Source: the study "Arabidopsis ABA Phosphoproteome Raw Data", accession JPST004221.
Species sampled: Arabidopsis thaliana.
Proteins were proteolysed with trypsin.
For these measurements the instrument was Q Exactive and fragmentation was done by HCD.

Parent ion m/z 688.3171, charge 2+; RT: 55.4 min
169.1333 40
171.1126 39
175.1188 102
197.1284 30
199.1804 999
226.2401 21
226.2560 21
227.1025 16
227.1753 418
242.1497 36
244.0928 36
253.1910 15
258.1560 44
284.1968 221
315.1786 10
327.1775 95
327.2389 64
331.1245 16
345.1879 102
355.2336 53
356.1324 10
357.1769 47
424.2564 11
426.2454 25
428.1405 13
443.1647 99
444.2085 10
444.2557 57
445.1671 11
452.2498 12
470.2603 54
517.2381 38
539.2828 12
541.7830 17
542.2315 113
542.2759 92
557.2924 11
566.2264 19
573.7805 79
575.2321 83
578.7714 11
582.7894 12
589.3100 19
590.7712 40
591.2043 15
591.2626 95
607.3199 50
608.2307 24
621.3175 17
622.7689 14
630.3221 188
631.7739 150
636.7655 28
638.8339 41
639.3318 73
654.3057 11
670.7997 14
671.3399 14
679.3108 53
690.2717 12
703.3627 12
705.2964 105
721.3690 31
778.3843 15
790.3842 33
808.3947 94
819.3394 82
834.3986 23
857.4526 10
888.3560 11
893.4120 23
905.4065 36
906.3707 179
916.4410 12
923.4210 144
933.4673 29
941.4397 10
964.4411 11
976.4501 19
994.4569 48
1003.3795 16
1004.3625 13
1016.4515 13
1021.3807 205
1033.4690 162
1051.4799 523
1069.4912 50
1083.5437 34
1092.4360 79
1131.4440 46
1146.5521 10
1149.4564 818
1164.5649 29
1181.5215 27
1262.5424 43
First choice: LLGADSNYVST(+79.97)R (95%)
Modified residues: phosphorylation on T11
Molecular formula: C55H91N16O23P
Calculated monoisotopic mass: 1374.6181 Da
Precursor mass error: +1.2 ppm
Share of listed intensity explained: 76%
Backbone bonds with an ion: 11 of 11
From protein: Probable receptor-like protein kinase At3g17420 (At3g17420, Q9LRP3)
Order not fixed by the main ion series: none
Marked peaks:
199.1804,a2
1149.4564,y10
1051.4799,y10-98
227.1753,b2
284.1968,b3
906.3707,y7
631.7739,y11^2
923.4210,y8-98
542.2315,y4
705.2964,y5
175.1188,y1
345.1879,y3-98
443.1647,y3
808.3947,y7-98
575.2321,y10^2
819.3394,y6
1092.4360,y9
639.3318,p-98^2
327.2389,a4
444.2557,y4-98
470.2603,b5
355.2336,b4
679.3108,p-18^2
607.3199,y5-98
994.4569,y9-98
357.1769,internal LGAD
1131.4440,y10-18
258.1560,y2-98
1262.5424,y11
171.1126,internal LG
242.1497,internal LGA
244.0928,internal GAD
721.3690,y6-98
1164.5649,y11-98
933.4673,b9
834.3986,b8
566.2264,y10-18^2
1003.3795,y8-18
331.1245,internal GADS
622.7689,y11-18^2
671.3399,b7
1004.3625,y8-17
582.7894,y11-98^2
452.2498,b5-18
916.4410,b9-17
539.2828,b6-18
557.2924,b6
888.3560,y7-18
654.3057,b7-17
356.1324,y2